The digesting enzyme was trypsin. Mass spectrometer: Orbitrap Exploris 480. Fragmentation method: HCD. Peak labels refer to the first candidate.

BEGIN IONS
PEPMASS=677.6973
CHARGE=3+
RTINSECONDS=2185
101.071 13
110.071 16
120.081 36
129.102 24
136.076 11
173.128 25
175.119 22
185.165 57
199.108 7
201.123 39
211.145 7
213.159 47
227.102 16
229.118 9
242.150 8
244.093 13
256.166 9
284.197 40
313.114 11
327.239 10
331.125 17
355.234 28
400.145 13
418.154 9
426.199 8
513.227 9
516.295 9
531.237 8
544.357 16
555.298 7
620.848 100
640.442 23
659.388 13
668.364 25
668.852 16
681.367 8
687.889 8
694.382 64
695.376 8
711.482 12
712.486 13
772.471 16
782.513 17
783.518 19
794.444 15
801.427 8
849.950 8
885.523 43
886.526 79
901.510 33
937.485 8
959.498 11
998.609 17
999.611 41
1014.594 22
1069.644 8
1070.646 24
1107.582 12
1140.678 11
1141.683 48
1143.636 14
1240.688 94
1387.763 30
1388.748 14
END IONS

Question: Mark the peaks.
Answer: 175.119 y1, 544.357 y4, 659.388 y5, 772.471 y6, 901.510 y7, 1014.594 y8, 1143.636 y9, 1240.688 y10, 620.848 y10^2, 1387.763 y11, 694.382 y11^2, 794.444 y13^2, 959.498 y16^2, 201.123 b2, 531.237 b5, 849.950 y14-NH3^2, 426.199 b4-H2O, 513.227 b5-H2O, 173.128 a2, 199.108 int. PE-CO, 227.102 int. PE, 229.118 int. LD, 242.150 int. QI, 244.093 int. DQ, 313.114 int. SDQ-H2O, 331.125 int. SDQ, 418.154 int. SDQS, 101.071 imm(Q), 120.081 imm(F)

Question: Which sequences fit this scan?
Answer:
1. ISDQSIFPEIELDQIKR, very strong

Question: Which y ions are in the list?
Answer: y1, y4, y5, y6, y7, y8, y9, y10, y11, y13 and y16.

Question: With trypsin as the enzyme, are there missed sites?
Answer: Missed sites: 1, after K16.

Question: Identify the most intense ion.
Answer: The signal at m/z 620.848 corresponds to y10^2, namely the last 10 residues (PEIELDQIKR), charge 2+.

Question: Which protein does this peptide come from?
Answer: Large ribosomal subunit protein uL5 (rplE, B2UQM3), residues 134 to 150.